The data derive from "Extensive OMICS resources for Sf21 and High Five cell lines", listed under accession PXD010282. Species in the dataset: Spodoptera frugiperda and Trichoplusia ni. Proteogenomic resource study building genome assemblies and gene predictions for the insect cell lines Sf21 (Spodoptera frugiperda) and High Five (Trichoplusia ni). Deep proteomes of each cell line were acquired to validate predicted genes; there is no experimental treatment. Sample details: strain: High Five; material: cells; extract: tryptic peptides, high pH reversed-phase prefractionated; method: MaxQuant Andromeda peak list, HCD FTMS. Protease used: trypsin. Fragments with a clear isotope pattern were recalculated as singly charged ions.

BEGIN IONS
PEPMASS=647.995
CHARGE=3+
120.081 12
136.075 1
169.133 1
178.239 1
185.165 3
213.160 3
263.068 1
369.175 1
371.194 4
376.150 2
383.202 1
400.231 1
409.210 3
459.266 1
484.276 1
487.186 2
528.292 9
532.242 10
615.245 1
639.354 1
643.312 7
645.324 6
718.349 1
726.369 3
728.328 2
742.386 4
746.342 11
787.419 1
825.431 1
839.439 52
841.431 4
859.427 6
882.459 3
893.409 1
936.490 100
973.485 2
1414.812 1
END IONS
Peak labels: 120.081 immonium F | 263.068 int M[+15.9949]D | 371.194 b3 | 383.202 y3-NH3 | 400.231 y3 | 409.210 int PPVD | 484.276 b4 | 528.292 y4 | 643.312 y5 | 718.349 a6 | 728.328 b6-H2O | 742.386 y6 | 746.342 b6 | 839.439 y7 | 841.431 y14-H2O^2 | 859.427 b7 | 936.490 y8
Peptide candidates:
1) IEQLM[+15.9949]DLFPPVDQPQR [almost certain, 99%]
Formula: C86H136N22O27S
Calculated mass: 1940.9666 Da
Share of listed intensity explained: 82%
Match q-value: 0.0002
Protein's organism: Trichoplusia ni
Measured neutral mass: 1940.963 Da